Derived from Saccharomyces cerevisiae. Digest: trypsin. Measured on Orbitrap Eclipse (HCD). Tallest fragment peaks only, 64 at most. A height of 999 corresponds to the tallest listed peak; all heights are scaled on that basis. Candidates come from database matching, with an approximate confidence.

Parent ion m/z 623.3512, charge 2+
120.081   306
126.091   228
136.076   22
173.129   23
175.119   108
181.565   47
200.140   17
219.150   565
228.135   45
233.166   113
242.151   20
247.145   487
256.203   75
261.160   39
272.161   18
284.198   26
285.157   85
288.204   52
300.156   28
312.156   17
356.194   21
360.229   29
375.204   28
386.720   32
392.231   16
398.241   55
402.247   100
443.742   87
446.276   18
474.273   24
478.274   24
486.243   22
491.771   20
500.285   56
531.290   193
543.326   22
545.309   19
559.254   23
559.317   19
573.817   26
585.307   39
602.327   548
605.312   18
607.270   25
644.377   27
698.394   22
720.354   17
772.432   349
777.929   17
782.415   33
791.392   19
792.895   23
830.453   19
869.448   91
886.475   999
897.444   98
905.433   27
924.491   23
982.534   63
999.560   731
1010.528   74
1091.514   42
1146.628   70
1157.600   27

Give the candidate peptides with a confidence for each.
VFINK(ac)AENLR
Confidence: 99%

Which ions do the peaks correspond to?
175.119 -> y1, 288.204 -> y2, 402.247 -> y3, 531.290 -> y4, 602.327 -> y5, 772.432 -> y6, 386.720 -> y6^2, 886.475 -> y7, 443.742 -> y7^2, 999.560 -> y8, 500.285 -> y8^2, 1146.628 -> y9, 573.817 -> y9^2, 247.145 -> b2, 360.229 -> b3, 474.273 -> b4, 644.377 -> b5, 869.448 -> y7-NH3, 982.534 -> y8-NH3, 491.771 -> y8-NH3^2, 698.394 -> b6-NH3, 219.150 -> a2, 446.276 -> a4, 200.140 -> IN-CO internal, 228.135 -> IN internal, 233.166 -> FI-CO internal, 242.151 -> K(ac)A internal, 261.160 -> FI internal, 285.157 -> NK(ac) internal, 356.194 -> NK(ac)A internal, 375.204 -> FIN internal, 398.241 -> INK(ac) internal, 545.309 -> FINK(ac) internal, 120.081 -> immonium F, 126.091 -> immonium K(ac)-NH3

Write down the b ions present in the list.
b2, b3, b4 and b5.

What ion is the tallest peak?
What appears at m/z 886.475 is y7, namely the last 7 residues (NKAENLR), charge 1+.

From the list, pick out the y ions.
y1, y2, y3, y4, y5, y6, y7, y8 and y9.

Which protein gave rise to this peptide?
Tricalbin-2 (TCB2, P48231), residues 654 to 663.